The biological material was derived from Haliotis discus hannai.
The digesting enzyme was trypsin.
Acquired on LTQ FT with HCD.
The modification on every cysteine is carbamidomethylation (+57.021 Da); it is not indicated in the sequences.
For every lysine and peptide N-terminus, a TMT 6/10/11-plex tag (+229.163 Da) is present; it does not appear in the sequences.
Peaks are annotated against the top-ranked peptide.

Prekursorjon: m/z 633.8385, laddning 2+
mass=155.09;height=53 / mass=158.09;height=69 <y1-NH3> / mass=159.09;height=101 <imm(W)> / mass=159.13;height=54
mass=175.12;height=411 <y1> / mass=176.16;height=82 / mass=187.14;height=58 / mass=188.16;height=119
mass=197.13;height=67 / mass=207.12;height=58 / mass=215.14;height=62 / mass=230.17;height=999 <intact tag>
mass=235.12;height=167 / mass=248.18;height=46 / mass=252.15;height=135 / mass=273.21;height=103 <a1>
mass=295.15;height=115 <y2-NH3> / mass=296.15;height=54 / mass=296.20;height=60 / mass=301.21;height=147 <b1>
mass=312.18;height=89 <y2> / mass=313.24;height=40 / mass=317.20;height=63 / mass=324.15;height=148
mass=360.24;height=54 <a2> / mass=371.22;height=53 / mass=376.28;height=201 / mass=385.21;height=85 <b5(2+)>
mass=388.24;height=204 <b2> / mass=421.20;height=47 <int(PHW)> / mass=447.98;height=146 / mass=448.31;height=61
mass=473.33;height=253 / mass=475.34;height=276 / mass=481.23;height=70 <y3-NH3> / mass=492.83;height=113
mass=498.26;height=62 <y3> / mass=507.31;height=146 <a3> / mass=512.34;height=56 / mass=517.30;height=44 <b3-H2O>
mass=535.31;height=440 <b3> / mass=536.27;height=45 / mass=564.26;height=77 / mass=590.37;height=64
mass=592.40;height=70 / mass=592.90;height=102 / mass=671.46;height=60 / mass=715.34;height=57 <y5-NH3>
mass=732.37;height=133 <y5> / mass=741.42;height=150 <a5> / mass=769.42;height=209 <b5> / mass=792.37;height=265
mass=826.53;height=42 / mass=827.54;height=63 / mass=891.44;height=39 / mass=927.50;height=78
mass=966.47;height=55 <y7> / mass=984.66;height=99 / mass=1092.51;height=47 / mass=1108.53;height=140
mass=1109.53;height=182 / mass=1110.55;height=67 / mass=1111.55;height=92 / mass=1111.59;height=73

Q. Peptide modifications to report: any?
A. No, there is none to report.

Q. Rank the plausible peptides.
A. ASFPHWHR
Match confidence: confident

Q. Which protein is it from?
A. Hemocyanin type 2 (A0A7R6MNQ8), residues 2543 to 2550; the same sequence is also encoded elsewhere (other genes: 1).

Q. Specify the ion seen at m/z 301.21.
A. Ion: b1. m/z: 301.21. Corresponds to the first residue (A), charge 1+.

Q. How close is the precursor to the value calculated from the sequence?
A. The calculated value is m/z 633.8383, and the resulting error is +0.3 ppm.

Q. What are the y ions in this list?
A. y1, y2, y3, y5 and y7.